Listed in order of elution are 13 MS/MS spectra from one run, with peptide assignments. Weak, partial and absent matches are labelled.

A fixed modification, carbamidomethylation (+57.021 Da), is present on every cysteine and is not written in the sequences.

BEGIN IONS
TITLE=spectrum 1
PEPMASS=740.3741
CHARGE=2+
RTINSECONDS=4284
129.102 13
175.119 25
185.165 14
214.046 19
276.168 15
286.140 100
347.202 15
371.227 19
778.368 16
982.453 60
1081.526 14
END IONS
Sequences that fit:
  LGDLVGFTGSADTAR - highly likely
Labelled peaks:
ion	m/z
y1	175.119
b3	286.140
y3	347.202
y8	778.368
y10	982.453
y11	1081.526

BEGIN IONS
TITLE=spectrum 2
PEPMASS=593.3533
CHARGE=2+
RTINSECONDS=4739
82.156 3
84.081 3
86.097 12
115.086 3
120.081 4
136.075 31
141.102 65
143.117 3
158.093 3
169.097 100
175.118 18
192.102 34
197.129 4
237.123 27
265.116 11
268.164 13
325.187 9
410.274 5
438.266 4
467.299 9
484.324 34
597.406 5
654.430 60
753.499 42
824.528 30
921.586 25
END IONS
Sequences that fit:
  YTPAVGLPVLR - almost certain
Labelled peaks:
ion	m/z
imm L/I	86.097
imm Y	136.075
internal PA-CO	141.102
y1-NH3	158.093
internal PA	169.097
y1	175.118
internal PV	197.129
a2	237.123
b2	265.116
internal PAV	268.164
internal PAVG	325.187
y4-NH3	467.299
y4	484.324
y5	597.406
y6	654.430
y7	753.499
y8	824.528
y9	921.586

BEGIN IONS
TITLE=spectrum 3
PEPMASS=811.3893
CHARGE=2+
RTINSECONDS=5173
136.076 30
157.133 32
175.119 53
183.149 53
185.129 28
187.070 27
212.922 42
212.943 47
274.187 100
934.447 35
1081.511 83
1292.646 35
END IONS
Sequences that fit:
  ADGSPLFEEVTSDVR - highly likely
Labelled peaks:
ion	m/z
y1	175.119
b2	187.070
y2	274.187
y8	934.447
y9	1081.511

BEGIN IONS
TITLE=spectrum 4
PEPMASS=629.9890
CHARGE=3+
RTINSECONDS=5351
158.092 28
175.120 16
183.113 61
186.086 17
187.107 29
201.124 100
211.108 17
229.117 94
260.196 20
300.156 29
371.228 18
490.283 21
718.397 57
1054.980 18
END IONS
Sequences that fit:
  EVLDAVNADSGVDLTELK - about even
Labelled peaks:
ion	m/z
internal NA-CO	158.092
internal NA	186.086
a2	201.124
b2-H2O	211.108
b2	229.117
y2	260.196
internal LDA	300.156
y3-H2O	371.228
y4	490.283
y6	718.397

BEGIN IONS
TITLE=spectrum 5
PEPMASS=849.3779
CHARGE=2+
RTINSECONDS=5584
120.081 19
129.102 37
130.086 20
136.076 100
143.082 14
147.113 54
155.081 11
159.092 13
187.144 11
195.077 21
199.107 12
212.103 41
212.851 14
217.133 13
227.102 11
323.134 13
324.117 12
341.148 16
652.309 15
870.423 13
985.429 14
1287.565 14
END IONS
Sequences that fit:
  NPEATAEAFDGDWFK - highly likely
Labelled peaks:
ion	m/z
imm F	120.081
y1-H2O	129.102
y1-NH3	130.086
y1	147.113
imm W	159.092
b2-NH3	195.077
internal PE-CO	199.107
b2	212.103
internal PE	227.102
b3-H2O	323.134
b3-NH3	324.117
b3	341.148
y5	652.309

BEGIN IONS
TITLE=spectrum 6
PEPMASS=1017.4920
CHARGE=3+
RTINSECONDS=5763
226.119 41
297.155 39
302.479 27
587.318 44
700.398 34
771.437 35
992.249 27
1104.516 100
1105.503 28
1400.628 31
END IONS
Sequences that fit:
  RGTYEPAEAEPQAPSYQAFWALSPVER - about even
Labelled peaks:
ion	m/z
internal PQ	226.119
internal PQA	297.155
y5	587.318
y6	700.398
y7	771.437
b10	1104.516
b13	1400.628

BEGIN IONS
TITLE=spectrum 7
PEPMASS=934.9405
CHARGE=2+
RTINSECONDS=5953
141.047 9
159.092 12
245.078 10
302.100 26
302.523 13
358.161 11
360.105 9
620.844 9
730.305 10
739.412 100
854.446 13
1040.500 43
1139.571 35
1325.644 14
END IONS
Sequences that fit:
  ADDELWVADDPLRAPDA - highly likely
Labelled peaks:
ion	m/z
imm W	159.092
internal DE	245.078
b3	302.100
internal DEL	358.161
internal DDE	360.105
b6	730.305
y7	739.412
y8	854.446
y10	1040.500
y11	1139.571
y12	1325.644

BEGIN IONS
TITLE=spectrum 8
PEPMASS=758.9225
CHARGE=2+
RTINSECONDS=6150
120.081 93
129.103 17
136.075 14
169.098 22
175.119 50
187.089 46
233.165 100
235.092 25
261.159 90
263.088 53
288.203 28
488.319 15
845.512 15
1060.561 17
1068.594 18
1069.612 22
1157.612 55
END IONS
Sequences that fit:
  LFVPTDQLDLLSR - highly likely
Labelled peaks:
ion	m/z
imm F	120.081
y1	175.119
a2	233.165
b2	261.159
y4	488.319
y9	1060.561
y10	1157.612

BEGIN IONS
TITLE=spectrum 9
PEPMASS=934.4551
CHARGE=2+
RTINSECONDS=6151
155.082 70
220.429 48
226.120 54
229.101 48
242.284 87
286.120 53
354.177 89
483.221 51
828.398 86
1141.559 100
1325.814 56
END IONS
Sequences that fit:
  MPGAQEIEALGFGGSTFR - about even
Labelled peaks:
ion	m/z
internal PGA	226.120
b2	229.101
b3	286.120
internal PGAQ	354.177
internal PGAQE	483.221
y8	828.398
y11	1141.559

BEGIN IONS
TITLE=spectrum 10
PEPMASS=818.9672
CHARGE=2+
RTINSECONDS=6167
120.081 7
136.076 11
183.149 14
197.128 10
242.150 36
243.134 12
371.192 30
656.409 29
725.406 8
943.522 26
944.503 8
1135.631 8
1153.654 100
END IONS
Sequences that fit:
  AGLELPLGTEPLTIGR - highly likely
Labelled peaks:
ion	m/z
b3	242.150
internal LE	243.134
b4	371.192
y6	656.409
y9	943.522
y11	1153.654

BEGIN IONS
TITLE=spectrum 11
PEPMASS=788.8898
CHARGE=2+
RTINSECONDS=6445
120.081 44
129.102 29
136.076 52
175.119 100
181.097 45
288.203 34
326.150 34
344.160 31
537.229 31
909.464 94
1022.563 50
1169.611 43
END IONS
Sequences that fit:
  M(+15.99)PYFLYSLEELR - highly likely
Labelled peaks:
ion	m/z
imm F	120.081
imm Y	136.076
y1	175.119
b2-CH4SO	181.097
y2	288.203
b3-CH4SO	344.160
y7	909.464
y8	1022.563
y9	1169.611

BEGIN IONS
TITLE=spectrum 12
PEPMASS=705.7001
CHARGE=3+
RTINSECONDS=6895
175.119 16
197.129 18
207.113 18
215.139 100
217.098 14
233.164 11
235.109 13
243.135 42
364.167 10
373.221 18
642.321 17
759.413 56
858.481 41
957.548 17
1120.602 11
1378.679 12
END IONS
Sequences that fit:
  EIFSFLEEYVVGQEAAKR - highly likely
Labelled peaks:
ion	m/z
y1	175.119
internal FS-CO	207.113
a2	215.139
internal FS-H2O	217.098
internal FS	235.109
b2	243.135
y7	759.413
y8	858.481
y9	957.548
y10	1120.602

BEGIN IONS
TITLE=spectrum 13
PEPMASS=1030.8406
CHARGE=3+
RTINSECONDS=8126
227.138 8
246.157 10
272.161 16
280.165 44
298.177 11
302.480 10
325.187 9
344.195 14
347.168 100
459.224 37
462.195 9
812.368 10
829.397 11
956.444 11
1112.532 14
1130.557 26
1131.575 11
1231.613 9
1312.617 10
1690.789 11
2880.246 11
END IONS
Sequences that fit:
  VATPVFDGAFEDEIAGLLDSTIPNRDGDR - about even
Labelled peaks:
ion	m/z
b3	272.161
internal TPV-H2O	280.165
internal TPV	298.177
internal IPN	325.187
internal PVF	344.195
y3	347.168
internal PVFD	459.224
y4	462.195
y7-NH3	812.368
y7	829.397
y10	1130.557

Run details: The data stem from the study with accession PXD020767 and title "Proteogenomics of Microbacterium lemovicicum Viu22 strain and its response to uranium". Organism: Microbacterium sp. LEw-1055. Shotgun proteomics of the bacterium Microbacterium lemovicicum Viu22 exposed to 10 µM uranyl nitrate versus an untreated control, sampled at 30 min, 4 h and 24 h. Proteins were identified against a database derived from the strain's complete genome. Sample conditions: strain: Viu22. Protein cleavage by trypsin. Data were collected on Q Exactive HF.